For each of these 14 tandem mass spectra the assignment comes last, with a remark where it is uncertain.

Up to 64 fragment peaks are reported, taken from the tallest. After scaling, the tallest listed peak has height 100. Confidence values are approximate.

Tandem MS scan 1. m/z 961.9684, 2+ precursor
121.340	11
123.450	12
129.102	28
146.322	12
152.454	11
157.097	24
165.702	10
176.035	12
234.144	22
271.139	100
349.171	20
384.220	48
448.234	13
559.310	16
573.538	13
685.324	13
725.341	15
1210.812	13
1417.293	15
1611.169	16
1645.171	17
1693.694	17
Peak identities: {"y2": 234.144, "y3": 349.171, "y4": 448.234, "y6": 725.341, "b1": 157.097, "b2": 271.139, "b3": 384.220, "a1": 129.102}
Top candidate: (carb)-LNLVNMNNIENYVDSK (low)

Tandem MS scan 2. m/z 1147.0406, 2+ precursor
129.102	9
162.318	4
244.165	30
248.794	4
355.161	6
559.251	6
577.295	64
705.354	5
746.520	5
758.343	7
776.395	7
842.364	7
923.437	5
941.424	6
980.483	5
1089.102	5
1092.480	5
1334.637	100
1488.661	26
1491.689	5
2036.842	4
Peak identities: {"y2": 244.165, "y5": 577.295, "y7": 705.354, "y8": 776.395, "y10": 980.483, "y14": 1334.637, "b10-H2O": 842.364, "b11-H2O": 941.424, "a2": 129.102, "internal PGAE": 355.161, "internal PGAEGF": 559.251}
Top candidate: GVDGQTGSGTVPGAEGFAGAP(ox)GYPK (low)

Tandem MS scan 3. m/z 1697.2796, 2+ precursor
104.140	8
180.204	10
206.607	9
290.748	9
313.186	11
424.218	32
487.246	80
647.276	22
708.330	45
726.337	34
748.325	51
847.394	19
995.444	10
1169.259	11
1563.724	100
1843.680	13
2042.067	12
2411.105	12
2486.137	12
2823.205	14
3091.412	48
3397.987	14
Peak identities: {"y4": 487.246, "y5": 647.276, "y6": 748.325, "y7": 847.394, "y15": 1563.724, "y31": 3091.412, "b8": 726.337, "b8-H2O": 708.330, "internal PPTQ": 424.218}
Top candidate: ASGSPPTQPSPASDSGSGYVPGSVSAAFVTC(cam)PNEK (low)

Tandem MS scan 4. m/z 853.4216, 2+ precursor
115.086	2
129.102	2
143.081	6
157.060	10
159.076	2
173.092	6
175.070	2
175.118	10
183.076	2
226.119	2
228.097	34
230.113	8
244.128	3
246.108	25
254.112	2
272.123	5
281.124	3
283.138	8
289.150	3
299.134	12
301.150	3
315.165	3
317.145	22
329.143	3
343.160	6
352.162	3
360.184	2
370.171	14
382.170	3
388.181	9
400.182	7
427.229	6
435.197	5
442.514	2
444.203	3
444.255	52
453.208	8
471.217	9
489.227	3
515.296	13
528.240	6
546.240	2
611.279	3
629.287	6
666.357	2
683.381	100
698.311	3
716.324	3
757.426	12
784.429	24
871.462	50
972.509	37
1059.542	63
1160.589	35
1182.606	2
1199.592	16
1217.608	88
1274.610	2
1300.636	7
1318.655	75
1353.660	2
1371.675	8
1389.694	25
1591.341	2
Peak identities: {"y1": 175.118, "y4": 444.255, "y5": 515.296, "y7": 683.381, "y8": 784.429, "y9": 871.462, "y10": 972.509, "y11": 1059.542, "y12": 1160.589, "y13": 1217.608, "y14": 1318.655, "y15": 1389.694, "b2": 175.070, "b3": 246.108, "b4": 317.145, "b5": 388.181, "b6": 489.227, "y4-NH3": 427.229, "y7-NH3": 666.357, "y13-H2O": 1199.592, "y14-H2O": 1300.636, "y15-H2O": 1371.675, "b2-H2O": 157.060, "b3-H2O": 228.097, "b4-H2O": 299.134, "b5-H2O": 370.171, "b6-H2O": 471.217, "b7-H2O": 528.240, "b8-H2O": 629.287, "b9-H2O": 716.324, "a4": 289.150, "a5": 360.184, "internal AA-CO": 115.086, "internal AA": 143.081, "internal SA": 159.076, "internal AT": 173.092, "internal AAT-H2O": 226.119, "internal SAA": 230.113, "internal AAT": 244.128, "internal SAAA": 301.150, "internal AAAT": 315.165}
Top candidate: SSAAATGTSTSTPAAPTAR (high)
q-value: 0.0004
Source protein: Ribosomal L1 domain-containing protein 1 (RSL1D1, O76021)
Residues: 10-28

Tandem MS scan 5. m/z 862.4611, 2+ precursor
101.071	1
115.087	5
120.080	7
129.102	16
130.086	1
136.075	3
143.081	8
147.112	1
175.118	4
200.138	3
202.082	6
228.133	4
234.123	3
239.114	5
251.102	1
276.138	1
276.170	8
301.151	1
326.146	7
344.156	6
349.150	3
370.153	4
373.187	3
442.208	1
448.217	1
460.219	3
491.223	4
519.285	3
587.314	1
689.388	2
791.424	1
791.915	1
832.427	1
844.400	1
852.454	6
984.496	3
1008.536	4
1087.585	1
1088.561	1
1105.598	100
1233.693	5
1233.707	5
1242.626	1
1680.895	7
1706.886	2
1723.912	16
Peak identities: {"y1": 175.118, "y5": 519.285, "y7": 689.388, "y8": 852.454, "y10": 1008.536, "y11": 1105.598, "y12": 1233.693, "y15(2+)": 791.424, "b1": 143.081, "b3": 344.156, "b4": 491.223, "y11-H2O": 1087.585, "b3-H2O": 326.146, "b10-H2O": 1088.561, "a1": 115.087, "prec": 1723.912, "internal SN": 202.082, "internal FK": 276.170, "internal SNF": 349.150, "internal PGVYAV": 587.314, "immonium F": 120.080, "immonium Y": 136.075}
Top candidate: (carb)-VSNFKPGVYAVSVTGR (fairly high)
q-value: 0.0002
Source protein: Transcription elongation factor SPT4 (SUPT4H1, P63272)
Residues: 77-92

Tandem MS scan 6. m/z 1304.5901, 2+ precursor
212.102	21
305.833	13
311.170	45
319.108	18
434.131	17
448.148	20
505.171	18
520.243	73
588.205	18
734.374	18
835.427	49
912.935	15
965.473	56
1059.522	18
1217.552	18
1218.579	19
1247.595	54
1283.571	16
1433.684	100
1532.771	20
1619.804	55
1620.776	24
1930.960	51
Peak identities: {"y6": 520.243, "y8": 734.374, "y9": 835.427, "y11": 1059.522, "y13": 1247.595, "y15": 1433.684, "y16": 1532.771, "y17": 1619.804, "y20(2+)": 965.473, "b3": 319.108, "b4": 448.148, "b25(2+)": 1217.552, "internal PN": 212.102, "internal PNV": 311.170, "internal SGEC(cam)": 434.131}
Top candidate: (carb)-MSGEC(cam)APNVSVSVSTSHTTISGGGSR (very low)

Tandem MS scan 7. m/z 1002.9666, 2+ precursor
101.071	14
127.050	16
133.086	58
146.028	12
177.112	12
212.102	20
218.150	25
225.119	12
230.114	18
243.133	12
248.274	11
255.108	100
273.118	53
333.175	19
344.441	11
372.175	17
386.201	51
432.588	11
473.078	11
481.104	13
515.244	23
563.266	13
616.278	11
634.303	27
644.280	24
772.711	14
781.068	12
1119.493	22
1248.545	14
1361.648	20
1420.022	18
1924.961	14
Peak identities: {"y2": 218.150, "y3": 333.175, "y5": 563.266, "y6": 634.303, "y11": 1248.545, "y12": 1361.648, "b2": 273.118, "b3": 386.201, "b4": 515.244, "b5": 644.280, "y11-NH3(2+)": 616.278, "b2-H2O": 255.108, "internal LE": 243.133, "internal LEE": 372.175, "immonium Q": 101.071}
Top candidate: (carb)-TQLEELEDELQATEDAK (fairly high)
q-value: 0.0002

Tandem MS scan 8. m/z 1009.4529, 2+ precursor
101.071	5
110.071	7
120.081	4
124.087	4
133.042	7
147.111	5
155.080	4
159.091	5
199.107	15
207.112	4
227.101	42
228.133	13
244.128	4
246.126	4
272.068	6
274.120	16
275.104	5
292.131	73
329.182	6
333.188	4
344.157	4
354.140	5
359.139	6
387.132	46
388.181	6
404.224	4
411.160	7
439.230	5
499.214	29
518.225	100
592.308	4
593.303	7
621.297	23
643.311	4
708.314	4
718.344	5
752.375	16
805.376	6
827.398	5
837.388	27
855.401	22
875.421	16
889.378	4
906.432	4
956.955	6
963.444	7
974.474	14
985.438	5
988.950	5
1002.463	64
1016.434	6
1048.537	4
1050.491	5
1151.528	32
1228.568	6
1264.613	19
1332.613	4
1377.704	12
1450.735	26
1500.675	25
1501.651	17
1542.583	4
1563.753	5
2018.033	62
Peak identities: {"y2": 292.131, "y4": 518.225, "y9": 1016.434, "b3": 354.140, "b4": 411.160, "b6": 621.297, "b8": 855.401, "b9": 1002.463, "b11": 1228.568, "b14": 1500.675, "y2-H2O": 274.120, "b8-H2O": 837.388, "a6": 593.303, "a8": 827.398, "a9": 974.474, "internal GP": 155.080, "internal PE-CO": 199.107, "internal PE": 227.101, "internal PEC(cam)": 387.132, "internal PESGQ": 499.214, "internal PISFF": 592.308, "immonium Q": 101.071, "immonium H": 110.071, "immonium F": 120.081, "immonium C(cam)": 133.042}
Top candidate: SEHGPISFFPESGQPEC(cam)L (fairly high)
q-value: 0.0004
Source protein: Zinc finger protein 512 (ZNF512, Q96ME7)
Residues: 308-325

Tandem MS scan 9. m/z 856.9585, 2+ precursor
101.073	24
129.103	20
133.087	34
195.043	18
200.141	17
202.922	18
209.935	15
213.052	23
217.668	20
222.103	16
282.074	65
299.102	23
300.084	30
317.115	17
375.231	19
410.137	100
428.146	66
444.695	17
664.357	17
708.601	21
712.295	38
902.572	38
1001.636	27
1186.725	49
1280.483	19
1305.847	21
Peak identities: {"y3": 375.231, "y8": 902.572, "y9": 1001.636, "y11": 1186.725, "b2": 213.052, "b3": 300.084, "b4": 428.146, "b7": 712.295, "y1-H2O": 129.103, "b2-H2O": 195.043, "b3-H2O": 282.074, "b4-H2O": 410.137, "immonium Q": 101.073}
Top candidate: DN(-nh3)SQVNAVTVLTLLDK (very low)

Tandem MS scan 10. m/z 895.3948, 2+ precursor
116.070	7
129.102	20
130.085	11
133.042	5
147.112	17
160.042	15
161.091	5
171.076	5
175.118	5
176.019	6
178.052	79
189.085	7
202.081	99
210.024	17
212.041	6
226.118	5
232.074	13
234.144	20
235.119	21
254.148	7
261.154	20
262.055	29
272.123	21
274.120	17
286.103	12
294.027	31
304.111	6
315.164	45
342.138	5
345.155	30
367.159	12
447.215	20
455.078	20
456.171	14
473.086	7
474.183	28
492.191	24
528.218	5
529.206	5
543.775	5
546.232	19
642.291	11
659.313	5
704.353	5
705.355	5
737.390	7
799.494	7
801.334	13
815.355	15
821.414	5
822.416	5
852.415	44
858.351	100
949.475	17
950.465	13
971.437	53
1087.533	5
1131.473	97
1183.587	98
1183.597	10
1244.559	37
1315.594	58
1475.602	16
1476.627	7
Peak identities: {"y1": 147.112, "y2": 261.154, "y4": 447.215, "y7": 801.334, "y8": 858.351, "y9": 971.437, "y10": 1131.473, "y11": 1244.559, "y12": 1315.594, "y13": 1475.602, "b2": 202.081, "b3": 315.164, "b5": 546.232, "b6": 659.313, "y1-H2O": 129.102, "y1-NH3": 130.085, "b5-H2O": 528.218, "b5-NH3": 529.206, "b6-NH3": 642.291, "internal C(cam)A": 232.074, "internal LC(cam)": 274.120, "internal LC(cam)A": 345.155, "immonium C(cam)": 133.042}
Top candidate: SNLC(cam)ALC(cam)IGD(-h2o)EQGENK (medium); or SNLC(cam)ALC(cam)IGDE(-h2o)QGENK (very low)
These differ only in where the modification sits.
Source protein: Lactotransferrin (LTF, P02788)
Residues: 520-535

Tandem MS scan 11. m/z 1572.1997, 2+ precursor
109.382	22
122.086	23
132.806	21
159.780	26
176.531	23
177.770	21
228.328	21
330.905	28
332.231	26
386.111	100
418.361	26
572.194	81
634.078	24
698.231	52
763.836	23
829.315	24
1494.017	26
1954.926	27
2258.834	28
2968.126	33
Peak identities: {"y18": 1954.926, "b3": 386.111, "b4": 572.194, "b7": 829.315, "b6-H2O": 698.231}
Top candidate: C(cam)N(-nh3)QWSGLSEGSVTC(cam)SSASTTEDC(cam)IALVLK (very low)

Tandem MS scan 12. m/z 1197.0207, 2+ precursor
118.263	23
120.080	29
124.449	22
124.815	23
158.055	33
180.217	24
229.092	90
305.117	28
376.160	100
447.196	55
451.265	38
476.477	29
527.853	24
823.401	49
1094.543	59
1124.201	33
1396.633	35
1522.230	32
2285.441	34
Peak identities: {"y3": 451.265, "y9": 1094.543, "b1": 158.055, "b2": 229.092, "b3": 376.160, "b4": 447.196, "immonium F": 120.080}
Top candidate: (carb)-NAFAC(cam)FDEEATGTIQEDYLR (low)

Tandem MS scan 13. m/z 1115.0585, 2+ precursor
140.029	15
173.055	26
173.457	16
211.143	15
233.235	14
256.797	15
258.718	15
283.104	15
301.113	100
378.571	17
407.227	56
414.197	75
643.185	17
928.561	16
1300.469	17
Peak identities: {"y3": 407.227, "b1": 173.055, "b2": 301.113, "b3": 414.197, "b2-H2O": 283.104, "internal PL": 211.143}
Top candidate: (carb)-EQIVGPLESPVEDSLWPYK (low)

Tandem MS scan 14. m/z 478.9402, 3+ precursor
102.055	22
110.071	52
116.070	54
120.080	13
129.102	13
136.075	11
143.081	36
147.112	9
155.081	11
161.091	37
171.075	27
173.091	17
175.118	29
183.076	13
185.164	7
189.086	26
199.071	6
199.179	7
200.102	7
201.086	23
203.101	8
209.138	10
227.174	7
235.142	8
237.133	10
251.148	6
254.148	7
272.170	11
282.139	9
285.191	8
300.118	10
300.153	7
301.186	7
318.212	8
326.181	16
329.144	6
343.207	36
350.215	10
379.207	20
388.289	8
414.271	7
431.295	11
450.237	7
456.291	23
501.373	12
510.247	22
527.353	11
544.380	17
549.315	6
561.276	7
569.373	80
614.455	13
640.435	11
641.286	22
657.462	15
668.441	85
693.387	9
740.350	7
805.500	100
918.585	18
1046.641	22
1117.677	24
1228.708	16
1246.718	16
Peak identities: {"y1": 175.118, "y3": 343.207, "y4": 456.291, "y5": 569.373, "y5(2+)": 285.191, "y6": 668.441, "y7": 805.500, "y8": 918.585, "y10": 1046.641, "y11": 1117.677, "y12": 1246.718, "b2": 189.086, "y3-NH3": 326.181, "y12-H2O": 1228.708, "b2-H2O": 171.075, "b3-H2O": 300.118, "a2": 161.091, "internal EA-CO": 173.091, "internal EA-H2O": 183.076, "internal LL-CO": 199.179, "internal AGA": 200.102, "internal EA": 201.086, "internal HV-CO": 209.138, "internal LL": 227.174, "internal HV": 237.133, "internal LH": 251.148, "internal EAGA": 329.144, "internal LHV": 350.215, "internal GALH": 379.207, "immonium E": 102.055, "immonium H": 110.071}
Top candidate: STEAGALHVLLPAR (high)
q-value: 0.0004
Source protein: Tyrosine-protein kinase JAK3 (JAK3, P52333)
Residues: 20-33

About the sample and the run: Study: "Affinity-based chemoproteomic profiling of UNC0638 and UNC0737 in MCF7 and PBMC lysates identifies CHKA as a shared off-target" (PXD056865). The material is from Homo sapiens. Affinity-based chemoproteomics was used to find protein targets of the G9a/GLP inhibitor UNC0638 and its inactive control UNC0737. A biotinylated UNC0638 analogue on streptavidin beads enriched binders from MCF7 or PBMC lysates pre-incubated with DMSO, UNC0638 or UNC0737 as competitors. enzyme=trypsin. Data were collected on Q Exactive. Peaks come from MaxQuant's processed lists, in which most multiply charged fragments are given as 1+.